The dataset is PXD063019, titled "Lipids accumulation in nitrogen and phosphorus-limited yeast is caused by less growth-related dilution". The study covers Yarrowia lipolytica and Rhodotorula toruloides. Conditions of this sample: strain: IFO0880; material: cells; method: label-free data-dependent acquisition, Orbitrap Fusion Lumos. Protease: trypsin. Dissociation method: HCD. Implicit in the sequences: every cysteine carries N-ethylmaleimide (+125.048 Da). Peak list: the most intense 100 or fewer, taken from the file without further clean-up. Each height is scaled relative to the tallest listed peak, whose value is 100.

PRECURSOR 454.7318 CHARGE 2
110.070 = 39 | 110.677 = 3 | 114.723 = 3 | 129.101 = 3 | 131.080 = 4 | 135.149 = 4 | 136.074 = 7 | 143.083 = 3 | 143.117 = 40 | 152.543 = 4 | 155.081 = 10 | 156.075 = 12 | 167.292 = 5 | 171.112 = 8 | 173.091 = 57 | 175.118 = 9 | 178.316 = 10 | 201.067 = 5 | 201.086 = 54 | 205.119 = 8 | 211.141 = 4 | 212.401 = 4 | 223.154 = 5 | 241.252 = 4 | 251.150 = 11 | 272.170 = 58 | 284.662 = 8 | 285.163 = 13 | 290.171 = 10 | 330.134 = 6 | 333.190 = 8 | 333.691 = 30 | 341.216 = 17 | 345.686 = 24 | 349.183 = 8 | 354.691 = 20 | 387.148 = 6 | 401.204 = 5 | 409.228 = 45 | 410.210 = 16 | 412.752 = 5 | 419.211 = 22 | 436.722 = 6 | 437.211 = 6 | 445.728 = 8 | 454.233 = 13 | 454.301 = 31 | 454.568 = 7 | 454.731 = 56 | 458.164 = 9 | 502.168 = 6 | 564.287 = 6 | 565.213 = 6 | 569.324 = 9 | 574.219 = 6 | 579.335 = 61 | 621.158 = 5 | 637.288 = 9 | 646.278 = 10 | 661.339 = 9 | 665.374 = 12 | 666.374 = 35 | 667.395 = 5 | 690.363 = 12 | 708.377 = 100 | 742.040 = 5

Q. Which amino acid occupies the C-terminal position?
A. It is arginine (R).

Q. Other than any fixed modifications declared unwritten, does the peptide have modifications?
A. No, there is none to report.

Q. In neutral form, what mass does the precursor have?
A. The expression (m/z − 1.00728) × 2 evaluates to 907.449 Da.

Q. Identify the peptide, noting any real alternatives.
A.
1. AEEGIHPR [high, 99%]

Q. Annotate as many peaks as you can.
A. 110.070 imm(H), 143.117 int GI-CO, 171.112 int GI, 173.091 a2, 175.118 y1, 201.086 b2, 223.154 int IH-CO, 251.150 int IH, 272.170 y2, 290.171 y5^2, 345.686 y6-H2O^2, 354.691 y6^2, 387.148 b4, 409.228 y3, 410.210 y7-H2O^2, 419.211 y7^2, 437.211 int EGIH, 445.728 p-H2O^2, 454.731 p^2, 579.335 y5, 637.288 b6, 690.363 y6-H2O, 708.377 y6

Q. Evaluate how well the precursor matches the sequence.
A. The theoretical m/z is 454.7329, which gives an error of -2.3 ppm.

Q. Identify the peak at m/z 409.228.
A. m/z 409.228 is due to y3, that is, the last 3 residues (HPR), charge 1+.

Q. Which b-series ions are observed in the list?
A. b2, b4 and b6.